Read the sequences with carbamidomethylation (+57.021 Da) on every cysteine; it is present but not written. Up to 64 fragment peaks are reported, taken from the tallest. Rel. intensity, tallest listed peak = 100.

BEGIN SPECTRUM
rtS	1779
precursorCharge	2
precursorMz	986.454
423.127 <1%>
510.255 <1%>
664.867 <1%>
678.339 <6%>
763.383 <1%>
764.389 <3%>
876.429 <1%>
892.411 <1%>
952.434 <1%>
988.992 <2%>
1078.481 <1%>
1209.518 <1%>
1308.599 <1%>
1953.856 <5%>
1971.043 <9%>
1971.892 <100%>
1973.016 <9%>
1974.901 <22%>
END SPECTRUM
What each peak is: 510.255: y4, 678.339: y6 +PA, 1209.518: y11, 1308.599: y12 +V, 423.127: b3 +CFD, 763.383: b6 +KLV, 892.411: b7 +E, 1078.481: b9 +EG, 1971.892: prec
Top candidate: CFDKLVEEGTDPAYAEK
Estimated probability: 0.90
Mods: only the fixed ones
Molecular formula: C86H130N20O31S
Matched intensity: 68%
Bond coverage: 7 of 16
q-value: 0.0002
Protein: Ketol-acid reductoisomerase (NADP(+)) (ilvC, P58256)
Residues: 236-252
Taxon: Escherichia coli
Stretches of unproven order: C1-D3, K4-L5, E8-G9, T10-D11, P12-A13, Y14-K17

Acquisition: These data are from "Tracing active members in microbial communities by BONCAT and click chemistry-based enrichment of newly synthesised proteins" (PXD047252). Species listed for the study: Saccharomyces cerevisiae and Escherichia coli str. K-12 substr. W3110. Ball-mill lysis, acetone or methanol/chloroform protein extraction, click-chemistry biotin tagging, enrichment on amino acid-blocked streptavidin beads with DTT elution, FASP tryptic digestion; nanoLC timsTOF Pro in PASEF mode. Protein cleavage by trypsin. The instrument was Bruker Daltonics timsTOF series.